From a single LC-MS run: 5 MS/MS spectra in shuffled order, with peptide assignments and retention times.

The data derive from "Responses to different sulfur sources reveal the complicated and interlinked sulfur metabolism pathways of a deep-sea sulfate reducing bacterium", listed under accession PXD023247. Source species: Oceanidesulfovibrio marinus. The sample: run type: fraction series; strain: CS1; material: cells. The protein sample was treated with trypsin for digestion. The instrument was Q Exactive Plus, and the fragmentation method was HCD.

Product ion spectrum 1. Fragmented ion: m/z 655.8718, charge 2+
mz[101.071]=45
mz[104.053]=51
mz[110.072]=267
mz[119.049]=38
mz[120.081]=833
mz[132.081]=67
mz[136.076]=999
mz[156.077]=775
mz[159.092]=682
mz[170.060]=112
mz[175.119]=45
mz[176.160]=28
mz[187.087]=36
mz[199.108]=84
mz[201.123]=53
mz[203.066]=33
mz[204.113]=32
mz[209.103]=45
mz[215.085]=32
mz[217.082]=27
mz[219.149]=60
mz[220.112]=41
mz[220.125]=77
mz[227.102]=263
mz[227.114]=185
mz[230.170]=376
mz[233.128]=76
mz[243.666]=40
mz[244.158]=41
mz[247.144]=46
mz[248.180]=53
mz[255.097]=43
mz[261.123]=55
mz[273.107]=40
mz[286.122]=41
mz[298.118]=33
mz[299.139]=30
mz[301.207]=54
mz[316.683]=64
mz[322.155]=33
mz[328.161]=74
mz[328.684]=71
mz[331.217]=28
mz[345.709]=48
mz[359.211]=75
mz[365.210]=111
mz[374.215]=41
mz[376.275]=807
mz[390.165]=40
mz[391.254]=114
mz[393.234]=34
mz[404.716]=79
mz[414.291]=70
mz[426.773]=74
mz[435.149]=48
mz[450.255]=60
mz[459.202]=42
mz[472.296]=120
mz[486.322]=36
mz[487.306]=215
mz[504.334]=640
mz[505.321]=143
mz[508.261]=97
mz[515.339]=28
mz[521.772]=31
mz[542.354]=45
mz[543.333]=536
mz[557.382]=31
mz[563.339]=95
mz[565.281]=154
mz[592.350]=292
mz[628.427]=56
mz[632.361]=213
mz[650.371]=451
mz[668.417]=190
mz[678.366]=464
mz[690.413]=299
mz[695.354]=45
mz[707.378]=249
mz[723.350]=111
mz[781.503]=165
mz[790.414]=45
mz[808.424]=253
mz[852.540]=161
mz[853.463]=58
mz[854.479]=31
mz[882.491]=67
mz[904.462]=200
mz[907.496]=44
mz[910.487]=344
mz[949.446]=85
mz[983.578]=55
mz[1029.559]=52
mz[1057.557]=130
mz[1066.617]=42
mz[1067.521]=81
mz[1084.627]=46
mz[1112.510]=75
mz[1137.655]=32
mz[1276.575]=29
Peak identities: {"156.077": "y1+", "227.114": "y2+", "328.161": "y3+", "459.202": "y4+", "359.211": "b1+", "472.296": "b2+", "668.417": "b4+", "781.503": "b5+", "852.540": "b6+", "983.578": "b7+", "1084.627": "b8+", "209.103": "y2-H2O+", "1066.617": "b8-H2O+", "1137.655": "b9-H2O+", "331.217": "a1+", "104.053": "immonium M", "110.072": "immonium H", "230.170": "cleaved tag"}
Interpretation: (tmt)-ELPVIAMTAH 99%
Eluted at 44.2 min

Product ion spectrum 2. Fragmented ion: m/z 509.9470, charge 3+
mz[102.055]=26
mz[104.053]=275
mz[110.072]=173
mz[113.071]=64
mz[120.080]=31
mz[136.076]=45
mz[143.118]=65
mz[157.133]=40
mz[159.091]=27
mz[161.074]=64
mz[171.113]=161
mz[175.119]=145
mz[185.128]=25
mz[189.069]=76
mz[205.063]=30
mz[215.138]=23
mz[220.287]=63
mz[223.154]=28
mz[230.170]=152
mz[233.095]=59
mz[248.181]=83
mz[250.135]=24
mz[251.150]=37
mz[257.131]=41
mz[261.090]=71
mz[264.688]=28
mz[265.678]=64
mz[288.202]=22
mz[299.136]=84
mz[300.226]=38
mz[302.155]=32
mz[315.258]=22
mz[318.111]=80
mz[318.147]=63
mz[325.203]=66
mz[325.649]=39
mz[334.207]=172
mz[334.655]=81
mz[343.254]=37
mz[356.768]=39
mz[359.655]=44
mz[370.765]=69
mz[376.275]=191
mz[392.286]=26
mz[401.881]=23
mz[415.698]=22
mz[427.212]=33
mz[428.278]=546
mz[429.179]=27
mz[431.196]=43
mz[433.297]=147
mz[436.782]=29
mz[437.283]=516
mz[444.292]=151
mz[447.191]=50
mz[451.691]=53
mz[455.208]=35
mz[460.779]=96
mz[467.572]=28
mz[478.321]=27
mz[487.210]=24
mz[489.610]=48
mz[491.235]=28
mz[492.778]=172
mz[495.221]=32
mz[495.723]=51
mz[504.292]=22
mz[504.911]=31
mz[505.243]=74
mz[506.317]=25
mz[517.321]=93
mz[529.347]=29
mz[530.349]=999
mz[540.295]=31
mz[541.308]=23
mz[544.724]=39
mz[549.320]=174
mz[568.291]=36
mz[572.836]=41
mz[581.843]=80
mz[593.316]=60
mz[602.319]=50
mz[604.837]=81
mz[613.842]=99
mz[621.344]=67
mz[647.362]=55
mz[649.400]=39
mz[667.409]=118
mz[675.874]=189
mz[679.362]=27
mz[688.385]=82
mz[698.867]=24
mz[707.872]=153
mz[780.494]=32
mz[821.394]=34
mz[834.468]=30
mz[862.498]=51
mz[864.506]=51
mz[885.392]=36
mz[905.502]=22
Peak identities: {"376.275": "y1+", "433.297": "y2+", "530.349": "y3+", "265.678": "y3++", "667.409": "y4+", "334.207": "y4++", "780.494": "y5+", "492.778": "y7++", "549.320": "y8++", "613.842": "y9++", "679.362": "y10++", "707.872": "y11++", "171.113": "b2+", "302.155": "b3+", "431.196": "b4+", "649.400": "y4-H2O+", "460.779": "y7-CH4SO++", "517.321": "y8-CH4SO++", "581.843": "y9-CH4SO++", "604.837": "y9-H2O++", "647.362": "y10-CH4SO++", "675.874": "y11-CH4SO++", "698.867": "y11-H2O++", "143.118": "a2+", "318.111": "GME internal", "318.147": "LGM(ox) internal", "447.191": "ELGM(ox) internal", "455.208": "GM(ox)IH internal", "102.055": "immonium E", "104.053": "immonium M", "110.072": "immonium H", "230.170": "cleaved tag"}
Interpretation: IGMELGM(ox)IHPGK(tmt) 99%
Eluted at 29.8 min

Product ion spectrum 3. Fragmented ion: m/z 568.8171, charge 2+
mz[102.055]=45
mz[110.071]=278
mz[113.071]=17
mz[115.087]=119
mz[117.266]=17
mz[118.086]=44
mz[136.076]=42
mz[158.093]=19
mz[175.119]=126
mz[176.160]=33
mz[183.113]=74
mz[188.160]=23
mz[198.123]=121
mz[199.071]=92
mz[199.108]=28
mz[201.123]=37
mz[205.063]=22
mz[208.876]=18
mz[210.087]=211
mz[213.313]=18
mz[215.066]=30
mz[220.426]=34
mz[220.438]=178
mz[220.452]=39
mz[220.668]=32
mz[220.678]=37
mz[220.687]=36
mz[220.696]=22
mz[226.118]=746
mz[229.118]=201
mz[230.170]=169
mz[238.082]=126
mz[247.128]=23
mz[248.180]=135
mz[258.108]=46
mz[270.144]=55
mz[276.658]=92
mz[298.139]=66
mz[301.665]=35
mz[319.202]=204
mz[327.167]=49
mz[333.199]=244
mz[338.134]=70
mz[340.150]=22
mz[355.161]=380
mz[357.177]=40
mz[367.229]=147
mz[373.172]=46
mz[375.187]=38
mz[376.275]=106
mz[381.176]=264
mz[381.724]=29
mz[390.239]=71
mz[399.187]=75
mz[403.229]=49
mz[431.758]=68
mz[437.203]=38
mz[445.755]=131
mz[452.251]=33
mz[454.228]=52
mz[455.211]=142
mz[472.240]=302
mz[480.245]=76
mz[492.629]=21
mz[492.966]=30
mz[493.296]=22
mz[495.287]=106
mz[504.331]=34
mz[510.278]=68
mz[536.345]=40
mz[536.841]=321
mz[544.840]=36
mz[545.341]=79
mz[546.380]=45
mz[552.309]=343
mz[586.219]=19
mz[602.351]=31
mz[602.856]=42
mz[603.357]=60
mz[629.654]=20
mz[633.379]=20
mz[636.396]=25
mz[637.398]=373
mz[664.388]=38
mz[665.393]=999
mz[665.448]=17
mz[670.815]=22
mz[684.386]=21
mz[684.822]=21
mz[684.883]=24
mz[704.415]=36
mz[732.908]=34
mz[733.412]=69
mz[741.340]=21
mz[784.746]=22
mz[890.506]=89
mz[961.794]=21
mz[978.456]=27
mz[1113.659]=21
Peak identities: {"118.086": "y1+", "247.128": "y2+", "375.187": "y3+", "472.240": "y4+", "367.229": "b1+", "495.287": "b2+", "552.309": "b3+", "665.393": "b4+", "333.199": "b4++", "381.724": "b5++", "890.506": "b6+", "445.755": "b6++", "510.278": "b7++", "229.118": "y2-H2O+", "357.177": "y3-H2O+", "454.228": "y4-H2O+", "455.211": "y4-NH3+", "637.398": "a4+", "355.161": "PQE internal", "102.055": "immonium E", "110.071": "immonium H", "230.170": "cleaved tag"}
Interpretation: (tmt)-HQGLPQEV 99%
Eluted at 19.1 min

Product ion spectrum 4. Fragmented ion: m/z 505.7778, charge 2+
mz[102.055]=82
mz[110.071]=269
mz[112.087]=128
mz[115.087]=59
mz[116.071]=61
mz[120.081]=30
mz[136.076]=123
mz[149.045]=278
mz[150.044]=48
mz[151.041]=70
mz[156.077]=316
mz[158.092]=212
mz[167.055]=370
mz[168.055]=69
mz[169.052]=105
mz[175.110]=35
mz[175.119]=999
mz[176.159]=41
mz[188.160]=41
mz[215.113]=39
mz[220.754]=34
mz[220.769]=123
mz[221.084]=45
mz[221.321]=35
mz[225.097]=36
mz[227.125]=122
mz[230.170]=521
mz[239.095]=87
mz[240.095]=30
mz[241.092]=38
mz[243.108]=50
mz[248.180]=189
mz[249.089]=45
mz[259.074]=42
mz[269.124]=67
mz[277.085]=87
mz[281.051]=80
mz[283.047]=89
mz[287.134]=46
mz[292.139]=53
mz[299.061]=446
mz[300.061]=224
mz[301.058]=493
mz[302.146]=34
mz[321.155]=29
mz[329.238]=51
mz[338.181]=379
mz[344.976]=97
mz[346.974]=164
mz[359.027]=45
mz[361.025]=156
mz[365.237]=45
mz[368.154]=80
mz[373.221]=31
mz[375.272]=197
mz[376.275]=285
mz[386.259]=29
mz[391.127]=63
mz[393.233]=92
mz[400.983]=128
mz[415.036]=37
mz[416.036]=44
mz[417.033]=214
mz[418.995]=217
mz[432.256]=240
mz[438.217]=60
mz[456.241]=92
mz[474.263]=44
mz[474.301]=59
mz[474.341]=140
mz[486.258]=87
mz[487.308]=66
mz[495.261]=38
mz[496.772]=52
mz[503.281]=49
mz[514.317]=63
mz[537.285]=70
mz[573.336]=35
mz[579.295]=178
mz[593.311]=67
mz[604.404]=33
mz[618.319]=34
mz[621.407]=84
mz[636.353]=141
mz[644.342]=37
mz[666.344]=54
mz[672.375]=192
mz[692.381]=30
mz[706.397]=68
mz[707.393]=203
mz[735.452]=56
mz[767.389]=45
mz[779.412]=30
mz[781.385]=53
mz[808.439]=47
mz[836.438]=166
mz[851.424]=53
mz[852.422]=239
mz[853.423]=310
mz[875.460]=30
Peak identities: {"175.119": "y1+", "432.256": "y4+", "618.319": "y6+", "393.233": "b1+", "579.295": "b3+", "692.381": "b4+", "779.412": "b5+", "836.438": "b6+", "158.092": "y1-NH3+", "215.113": "y2-NH3+", "302.146": "y3-NH3+", "365.237": "a1+", "808.439": "a6+", "496.772": "p-H2O++", "112.087": "immonium R-NH3", "136.076": "immonium Y", "230.170": "cleaved tag"}
Interpretation: (tmt)-YADLSGR 85%
Eluted at 17.4 min

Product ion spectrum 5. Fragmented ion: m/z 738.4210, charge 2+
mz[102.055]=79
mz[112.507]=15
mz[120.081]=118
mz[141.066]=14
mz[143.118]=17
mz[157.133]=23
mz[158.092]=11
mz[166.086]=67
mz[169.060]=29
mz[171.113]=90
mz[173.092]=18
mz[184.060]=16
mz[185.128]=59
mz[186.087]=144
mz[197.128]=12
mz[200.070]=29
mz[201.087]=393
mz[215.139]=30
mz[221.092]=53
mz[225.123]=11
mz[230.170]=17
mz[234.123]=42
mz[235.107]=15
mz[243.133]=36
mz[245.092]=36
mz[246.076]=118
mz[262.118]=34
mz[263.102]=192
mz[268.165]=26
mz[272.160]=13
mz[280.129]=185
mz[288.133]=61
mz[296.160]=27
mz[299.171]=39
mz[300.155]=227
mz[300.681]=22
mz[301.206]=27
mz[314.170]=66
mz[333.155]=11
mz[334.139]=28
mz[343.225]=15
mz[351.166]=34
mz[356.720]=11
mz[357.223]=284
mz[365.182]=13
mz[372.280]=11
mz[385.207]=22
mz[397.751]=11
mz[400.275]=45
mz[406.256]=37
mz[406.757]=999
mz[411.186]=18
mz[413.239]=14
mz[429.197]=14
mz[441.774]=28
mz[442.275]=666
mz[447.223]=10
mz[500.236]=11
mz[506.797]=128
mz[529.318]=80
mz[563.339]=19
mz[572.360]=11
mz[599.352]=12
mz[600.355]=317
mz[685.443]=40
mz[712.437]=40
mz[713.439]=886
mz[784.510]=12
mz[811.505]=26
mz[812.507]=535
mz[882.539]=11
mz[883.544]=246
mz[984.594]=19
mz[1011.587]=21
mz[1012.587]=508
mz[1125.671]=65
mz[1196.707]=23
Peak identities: {"166.086": "y1+", "280.129": "y2+", "351.166": "y3+", "301.206": "b1+", "400.275": "b2+", "529.318": "b3+", "600.355": "b4+", "713.439": "b5+", "812.507": "b6+", "883.544": "b7+", "1012.587": "b8+", "1125.671": "b9+", "1196.707": "b10+", "262.118": "y2-H2O+", "263.102": "y2-NH3+", "333.155": "y3-H2O+", "334.139": "y3-NH3+", "447.223": "y4-NH3+", "372.280": "a2+", "572.360": "a4+", "685.443": "a5+", "784.510": "a6+", "984.594": "a8+", "143.118": "VA-CO internal", "157.133": "AI-CO internal", "158.092": "AN-CO internal", "171.113": "VA internal", "173.092": "EA-CO internal", "185.128": "AI internal", "186.087": "AN internal", "201.087": "EA internal", "215.139": "EL-CO internal", "225.123": "EL-H2O internal", "243.133": "EL internal", "296.160": "EAI-H2O internal", "299.171": "LAN internal", "300.155": "VEA internal", "314.170": "EAI internal", "385.207": "AELA internal", "413.239": "VEAI internal", "102.055": "immonium E", "120.081": "immonium F", "230.170": "cleaved tag"}
Interpretation: (tmt)-AVEAIVAELANF 99%
Eluted at 57.7 min